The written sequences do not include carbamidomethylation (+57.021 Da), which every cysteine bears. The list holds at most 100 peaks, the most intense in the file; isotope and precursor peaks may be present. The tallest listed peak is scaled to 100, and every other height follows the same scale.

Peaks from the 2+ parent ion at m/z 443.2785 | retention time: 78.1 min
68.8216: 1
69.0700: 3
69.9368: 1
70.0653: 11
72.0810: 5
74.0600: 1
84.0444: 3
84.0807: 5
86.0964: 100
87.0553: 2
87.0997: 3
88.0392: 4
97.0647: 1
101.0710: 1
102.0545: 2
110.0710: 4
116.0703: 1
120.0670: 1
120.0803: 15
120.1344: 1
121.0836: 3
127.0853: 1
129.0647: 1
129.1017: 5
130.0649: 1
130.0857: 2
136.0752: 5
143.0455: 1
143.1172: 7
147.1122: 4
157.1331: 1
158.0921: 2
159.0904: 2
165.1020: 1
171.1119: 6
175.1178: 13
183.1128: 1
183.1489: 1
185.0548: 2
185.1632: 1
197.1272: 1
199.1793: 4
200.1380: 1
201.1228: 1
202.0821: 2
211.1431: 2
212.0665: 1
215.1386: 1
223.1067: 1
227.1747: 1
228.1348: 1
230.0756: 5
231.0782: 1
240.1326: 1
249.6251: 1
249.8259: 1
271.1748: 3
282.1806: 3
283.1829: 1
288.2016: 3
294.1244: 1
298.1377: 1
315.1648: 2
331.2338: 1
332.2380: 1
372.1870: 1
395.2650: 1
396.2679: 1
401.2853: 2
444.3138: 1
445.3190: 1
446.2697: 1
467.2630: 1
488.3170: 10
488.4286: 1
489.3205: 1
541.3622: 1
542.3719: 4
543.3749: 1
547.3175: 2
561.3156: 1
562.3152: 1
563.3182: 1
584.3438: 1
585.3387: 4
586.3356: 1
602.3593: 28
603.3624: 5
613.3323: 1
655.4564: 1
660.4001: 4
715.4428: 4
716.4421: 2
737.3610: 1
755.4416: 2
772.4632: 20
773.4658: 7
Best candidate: LGINSLIR (confidence 0.99)
Modifications: none
Theoretical neutral mass: 884.5444 Da
Precursor mass error: -2.1 ppm
Intensity explained: 66%
Backbone bonds with an ion: 7 of 7
Protein: Glycogen debranching enzyme (MEDL_17032, A0A8S3R488)
Residues: 507-514
Organism: Mytilus edulis
Neutral mass: 884.542 Da
Labelled peaks:
86.0964 → imm(L/I)
602.3593 → y5
772.4632 → y7
175.1178 → y1
488.3170 → y4
773.4658 → y7 iso1
143.1172 → a2
171.1119 → b2
603.3624 → y5 iso1
199.1793 → internal LI-CO
715.4428 → y6
585.3387 → y5-NH3
87.0997 → imm(L/I) iso1
288.2016 → y2
271.1748 → y2-NH3
401.2853 → y3
315.1648 → internal INS
202.0821 → internal NS
716.4421 → y6 iso1
87.0553 → imm(N)
755.4416 → y7-NH3
158.0921 → y1-NH3
489.3205 → y4 iso1
201.1228 → internal SL
584.3438 → y5-H2O
227.1747 → internal LI
183.1128 → internal SL-H2O
467.2630 → b5-H2O
228.1348 → internal IN
372.1870 → internal GINS
200.1380 → internal IN-CO

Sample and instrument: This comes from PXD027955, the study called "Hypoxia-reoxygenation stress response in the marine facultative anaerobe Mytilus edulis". The sample comes from Mytilus edulis. Experimental condition: material: digestive gland mitochondria; extract: phosphoprotein enrichment; treatment: normoxic control. Proteins were proteolysed with trypsin. The data come from Q Exactive.